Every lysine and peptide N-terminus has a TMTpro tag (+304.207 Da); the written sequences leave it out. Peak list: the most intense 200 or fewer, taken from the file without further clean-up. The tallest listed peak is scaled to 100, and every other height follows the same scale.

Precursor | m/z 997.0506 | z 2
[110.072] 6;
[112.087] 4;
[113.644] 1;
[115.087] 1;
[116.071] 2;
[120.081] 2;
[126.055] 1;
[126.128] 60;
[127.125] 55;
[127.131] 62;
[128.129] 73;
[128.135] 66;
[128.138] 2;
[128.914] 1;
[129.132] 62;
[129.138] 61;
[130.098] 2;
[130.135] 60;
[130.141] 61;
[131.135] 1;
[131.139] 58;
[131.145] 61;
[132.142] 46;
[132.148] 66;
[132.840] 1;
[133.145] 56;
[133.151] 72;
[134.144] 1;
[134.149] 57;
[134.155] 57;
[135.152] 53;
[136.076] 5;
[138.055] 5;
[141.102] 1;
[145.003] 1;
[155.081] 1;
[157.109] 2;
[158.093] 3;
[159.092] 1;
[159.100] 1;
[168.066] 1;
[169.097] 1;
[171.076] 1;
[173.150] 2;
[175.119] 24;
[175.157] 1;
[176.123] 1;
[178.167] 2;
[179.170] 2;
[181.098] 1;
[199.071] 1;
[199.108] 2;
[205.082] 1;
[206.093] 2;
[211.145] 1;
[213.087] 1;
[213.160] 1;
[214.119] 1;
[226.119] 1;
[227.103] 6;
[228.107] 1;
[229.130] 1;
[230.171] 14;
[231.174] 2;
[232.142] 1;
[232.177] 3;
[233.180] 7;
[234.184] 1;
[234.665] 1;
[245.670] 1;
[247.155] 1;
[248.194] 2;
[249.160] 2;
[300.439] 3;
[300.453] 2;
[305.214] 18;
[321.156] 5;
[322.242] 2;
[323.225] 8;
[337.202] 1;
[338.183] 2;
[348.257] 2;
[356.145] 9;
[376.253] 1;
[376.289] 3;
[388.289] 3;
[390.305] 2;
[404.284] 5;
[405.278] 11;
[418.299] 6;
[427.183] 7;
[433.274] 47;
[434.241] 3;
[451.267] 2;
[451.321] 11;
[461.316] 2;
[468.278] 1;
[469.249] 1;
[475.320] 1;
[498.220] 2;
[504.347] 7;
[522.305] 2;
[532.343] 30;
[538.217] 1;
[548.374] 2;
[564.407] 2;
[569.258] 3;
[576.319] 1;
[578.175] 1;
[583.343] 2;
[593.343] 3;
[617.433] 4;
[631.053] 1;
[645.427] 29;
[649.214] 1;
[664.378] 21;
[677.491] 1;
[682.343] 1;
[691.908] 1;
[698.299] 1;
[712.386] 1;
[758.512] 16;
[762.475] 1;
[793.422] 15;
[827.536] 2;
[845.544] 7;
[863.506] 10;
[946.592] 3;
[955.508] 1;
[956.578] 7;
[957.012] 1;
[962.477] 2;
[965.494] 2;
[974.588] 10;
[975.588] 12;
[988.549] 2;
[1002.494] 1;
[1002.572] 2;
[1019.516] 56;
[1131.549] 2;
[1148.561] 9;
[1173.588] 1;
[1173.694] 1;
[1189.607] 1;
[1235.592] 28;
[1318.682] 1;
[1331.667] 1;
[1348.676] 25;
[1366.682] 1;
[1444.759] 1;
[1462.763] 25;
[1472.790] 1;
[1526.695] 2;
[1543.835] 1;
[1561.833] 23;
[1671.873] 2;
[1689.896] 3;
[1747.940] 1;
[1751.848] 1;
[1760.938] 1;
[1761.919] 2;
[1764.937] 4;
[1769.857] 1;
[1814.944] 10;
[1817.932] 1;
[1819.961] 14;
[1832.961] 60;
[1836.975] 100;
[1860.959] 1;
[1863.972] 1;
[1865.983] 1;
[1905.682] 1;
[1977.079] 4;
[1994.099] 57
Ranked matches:
#1 QVLLSEPEEAAALYR | firm, 99%
Mods: only the fixed ones; Molecular formula: C83[13C]7H146N20[15N]2O28; Calculated mass: 1992.0852 Da; Error: +0.7 ppm; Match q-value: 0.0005; Protein: Acylamino-acid-releasing enzyme (APEH, P13798); Residues: 4-18; Residues the ladder does not order: P7-E8
Fragment matches:
112.087 → Imm-R-NH3
126.128 → reporter ion
127.125 → reporter ion
127.131 → reporter ion
128.129 → reporter ion
128.135 → reporter ion
128.138 → reporter ion
129.132 → reporter ion
129.138 → reporter ion
130.135 → reporter ion
130.141 → reporter ion
131.135 → reporter ion
131.139 → reporter ion
131.145 → reporter ion
132.142 → reporter ion
132.148 → reporter ion
133.145 → reporter ion
133.151 → reporter ion
134.144 → reporter ion
134.149 → reporter ion
134.155 → reporter ion
135.152 → reporter ion
136.076 → Imm-Y
157.109 → y1-H2O
158.093 → y1-NH3
175.119 → y1
176.123 → y1 13C
199.108 → internal EP-CO
213.160 → internal VL
214.119 → internal AAA
227.103 → internal EP
228.107 → internal EP 13C
305.214 → cleaved tag
321.156 → y2-NH3
338.183 → y2
356.145 → internal EPE
405.278 → a1
427.183 → internal PEEA
433.274 → b1
434.241 → y3-NH3
451.267 → y3
498.220 → internal PEEAA
504.347 → a2
522.305 → y4
532.343 → b2
569.258 → internal PEEAAA
576.319 → y5-NH3
593.343 → y5
617.433 → a3
645.427 → b3
664.378 → y6
758.512 → b4
793.422 → y7
827.536 → b5-H2O
845.544 → b5
946.592 → a6
956.578 → b6-H2O
974.588 → b6
1002.494 → y9-NH3
1019.516 → y9
1148.561 → y10
1235.592 → y11
1348.676 → y12

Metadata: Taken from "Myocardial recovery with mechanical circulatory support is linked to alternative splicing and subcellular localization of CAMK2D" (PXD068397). Sample source (organism): Homo sapiens. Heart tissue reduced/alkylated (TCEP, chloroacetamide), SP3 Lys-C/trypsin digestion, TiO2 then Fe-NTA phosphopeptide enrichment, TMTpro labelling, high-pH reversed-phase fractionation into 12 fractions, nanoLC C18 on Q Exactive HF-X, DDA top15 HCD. Digestion: trypsin. Measurements were performed with Q Exactive HF-X as the instrument. Note that fragments of known charge are reported as if singly charged.